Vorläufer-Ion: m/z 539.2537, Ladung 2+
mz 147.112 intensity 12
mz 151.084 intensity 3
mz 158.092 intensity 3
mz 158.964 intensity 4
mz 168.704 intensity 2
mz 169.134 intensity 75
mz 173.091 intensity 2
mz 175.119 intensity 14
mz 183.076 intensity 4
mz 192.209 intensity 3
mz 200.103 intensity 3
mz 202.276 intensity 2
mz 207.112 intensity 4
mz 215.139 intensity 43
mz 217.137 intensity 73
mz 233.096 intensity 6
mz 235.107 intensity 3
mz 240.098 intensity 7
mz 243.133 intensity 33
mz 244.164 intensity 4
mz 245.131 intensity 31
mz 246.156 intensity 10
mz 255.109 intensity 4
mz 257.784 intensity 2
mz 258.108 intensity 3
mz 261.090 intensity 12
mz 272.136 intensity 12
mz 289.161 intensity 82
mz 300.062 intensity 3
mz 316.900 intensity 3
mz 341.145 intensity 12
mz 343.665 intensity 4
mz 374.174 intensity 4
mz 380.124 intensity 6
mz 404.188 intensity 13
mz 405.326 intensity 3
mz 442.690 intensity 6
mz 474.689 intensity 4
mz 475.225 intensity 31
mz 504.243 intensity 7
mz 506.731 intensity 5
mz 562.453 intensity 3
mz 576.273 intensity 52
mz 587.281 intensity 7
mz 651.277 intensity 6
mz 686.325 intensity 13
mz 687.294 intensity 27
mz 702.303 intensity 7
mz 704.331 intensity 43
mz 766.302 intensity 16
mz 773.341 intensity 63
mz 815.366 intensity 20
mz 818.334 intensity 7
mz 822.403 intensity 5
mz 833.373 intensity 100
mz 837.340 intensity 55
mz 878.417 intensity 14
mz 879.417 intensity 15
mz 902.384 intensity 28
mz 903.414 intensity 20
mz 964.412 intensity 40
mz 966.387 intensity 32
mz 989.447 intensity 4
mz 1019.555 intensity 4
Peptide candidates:
#1 IMEQTADNR (99%)
Modified residues: none
Theoretical neutral mass: 1076.4921 Da
Error: +0.7 ppm
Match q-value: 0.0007
Taxon: Bdellovibrio bacteriovorus
Precursor neutral mass: 1076.493 Da
Termini: one end was not made by the enzyme
Order taken from the database: none
Fragment assignments:
y1-NH3 158.09
internal-TA 173.09
y1 175.12
a2 217.14
internal-ME-CO 233.10
internal-EQ-H2O 240.10
b2 245.13
internal-EQ 258.11
internal-ME 261.09
y2-NH3 272.14
y2 289.16
y6-H2O++ 343.67
b3 374.17
y3 404.19
y4 475.23
y5 576.27
y6-H2O 686.33
y6 704.33
y7-H2O 815.37
y7 833.37
y8 964.41

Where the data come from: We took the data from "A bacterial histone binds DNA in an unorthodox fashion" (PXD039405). The sample: organism: Bdellovibrio bacteriovorus; material: cells; extract: whole cell extract; method: Q Exactive, HCD, 120 min gradient. The digestion used trypsin. The fragmentation method was HCD.